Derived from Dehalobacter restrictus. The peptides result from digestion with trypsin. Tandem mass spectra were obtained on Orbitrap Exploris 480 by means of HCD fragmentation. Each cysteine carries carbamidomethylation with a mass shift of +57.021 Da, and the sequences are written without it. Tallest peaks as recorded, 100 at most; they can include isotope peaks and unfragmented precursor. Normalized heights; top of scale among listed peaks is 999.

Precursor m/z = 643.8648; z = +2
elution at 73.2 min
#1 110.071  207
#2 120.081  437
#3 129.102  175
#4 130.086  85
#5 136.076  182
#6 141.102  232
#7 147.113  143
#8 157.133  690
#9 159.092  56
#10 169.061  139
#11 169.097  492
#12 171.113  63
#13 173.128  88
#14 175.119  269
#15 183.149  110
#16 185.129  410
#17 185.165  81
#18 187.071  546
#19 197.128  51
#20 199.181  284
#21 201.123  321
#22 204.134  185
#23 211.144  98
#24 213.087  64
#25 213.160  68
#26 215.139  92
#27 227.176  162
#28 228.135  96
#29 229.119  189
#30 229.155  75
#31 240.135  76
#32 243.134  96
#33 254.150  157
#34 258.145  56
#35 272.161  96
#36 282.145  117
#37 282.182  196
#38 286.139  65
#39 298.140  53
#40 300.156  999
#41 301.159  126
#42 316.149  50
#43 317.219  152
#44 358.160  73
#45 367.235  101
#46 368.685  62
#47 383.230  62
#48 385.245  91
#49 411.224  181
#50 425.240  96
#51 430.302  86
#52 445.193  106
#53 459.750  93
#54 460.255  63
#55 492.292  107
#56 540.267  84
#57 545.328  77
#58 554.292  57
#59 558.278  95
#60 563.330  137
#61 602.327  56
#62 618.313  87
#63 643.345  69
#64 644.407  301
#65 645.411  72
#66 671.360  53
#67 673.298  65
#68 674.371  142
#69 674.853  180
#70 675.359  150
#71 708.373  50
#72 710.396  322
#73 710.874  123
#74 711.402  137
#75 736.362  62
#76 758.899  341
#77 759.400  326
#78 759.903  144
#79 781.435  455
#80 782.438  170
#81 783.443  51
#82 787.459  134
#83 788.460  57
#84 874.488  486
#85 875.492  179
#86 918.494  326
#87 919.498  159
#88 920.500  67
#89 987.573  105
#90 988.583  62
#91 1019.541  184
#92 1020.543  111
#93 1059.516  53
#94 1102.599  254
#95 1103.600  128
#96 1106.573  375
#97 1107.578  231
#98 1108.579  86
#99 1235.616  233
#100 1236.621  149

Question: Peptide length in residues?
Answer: Peptide length = 12 residues.

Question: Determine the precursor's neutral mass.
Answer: Neutral mass = 2 × (m/z − 1.00728) = 1285.715 Da.

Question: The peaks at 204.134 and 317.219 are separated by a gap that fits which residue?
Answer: Between the peaks lies a gap of 113.085, matching leucine or isoleucine (L/I), for which the residue mass is 113.084.

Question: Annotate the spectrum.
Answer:
- y1 +K, 147.113
- y2 +G, 204.134
- y3 +L, 317.219
- y4 +L, 430.302
- y5 +D, 545.328
- y6 +E, 674.371
- y7 +I, 787.459
- y8 +S, 874.488
- y9 +I, 987.573
- y10 +D, 1102.599
- b2 +AL, 185.129
- b3 +D, 300.156
- y1-H2O, 129.102
- y1-NH3, 130.086
- b3-H2O, 282.145
- a2, 157.133
- a3, 272.161
- internal DIS-H2O, 298.140
- internal DIS, 316.149
- internal IED, 358.160
- internal SIED, 445.193
- b3 isotope, 301.159
- y7 isotope, 788.460
- y8 isotope, 875.492
- y9 isotope, 988.583
- y10 isotope, 1103.600

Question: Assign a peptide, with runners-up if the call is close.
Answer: ALDISIEDLLGK
Confidence in the match: 0.99
Apparently also in the isolation window: EGLIPALESTHAFAGLFR (3+), giving y1 175.119, b2 187.071, y4 492.292, y5 563.330, y6 710.396, y7 781.435, y8 918.494, y9 1019.541, y10 1106.573, y11 1235.616